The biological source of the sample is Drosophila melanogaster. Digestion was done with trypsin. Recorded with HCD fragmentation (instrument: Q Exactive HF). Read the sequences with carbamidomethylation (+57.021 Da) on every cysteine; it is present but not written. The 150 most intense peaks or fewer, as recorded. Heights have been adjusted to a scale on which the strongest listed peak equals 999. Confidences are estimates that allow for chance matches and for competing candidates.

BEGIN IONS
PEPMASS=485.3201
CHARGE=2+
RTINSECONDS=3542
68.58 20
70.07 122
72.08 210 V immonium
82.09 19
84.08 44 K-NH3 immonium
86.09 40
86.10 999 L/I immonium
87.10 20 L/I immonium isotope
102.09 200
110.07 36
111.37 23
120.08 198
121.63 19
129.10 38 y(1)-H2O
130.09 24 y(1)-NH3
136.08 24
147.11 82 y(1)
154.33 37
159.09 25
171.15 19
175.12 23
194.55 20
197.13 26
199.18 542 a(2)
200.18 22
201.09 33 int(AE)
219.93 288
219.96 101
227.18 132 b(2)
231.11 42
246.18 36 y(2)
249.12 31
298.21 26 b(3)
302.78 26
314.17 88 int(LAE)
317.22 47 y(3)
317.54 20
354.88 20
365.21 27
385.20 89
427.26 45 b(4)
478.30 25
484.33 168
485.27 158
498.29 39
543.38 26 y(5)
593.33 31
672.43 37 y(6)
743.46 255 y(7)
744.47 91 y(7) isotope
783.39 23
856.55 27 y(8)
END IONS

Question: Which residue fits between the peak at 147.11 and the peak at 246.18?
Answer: The step is 99.07; valine (V) has residue mass 99.07 and matches it.

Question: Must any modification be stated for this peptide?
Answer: The answer is no.

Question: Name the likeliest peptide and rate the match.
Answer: {"LLAEILAVK": "confident"}

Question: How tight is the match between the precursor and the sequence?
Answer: Theoretical m/z 485.3208; mass error -1.4 ppm.

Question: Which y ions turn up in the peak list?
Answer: y1, y2, y3, y5, y6, y7 and y8.

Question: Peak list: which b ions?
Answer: b2, b3 and b4.

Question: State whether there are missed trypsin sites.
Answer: No, none.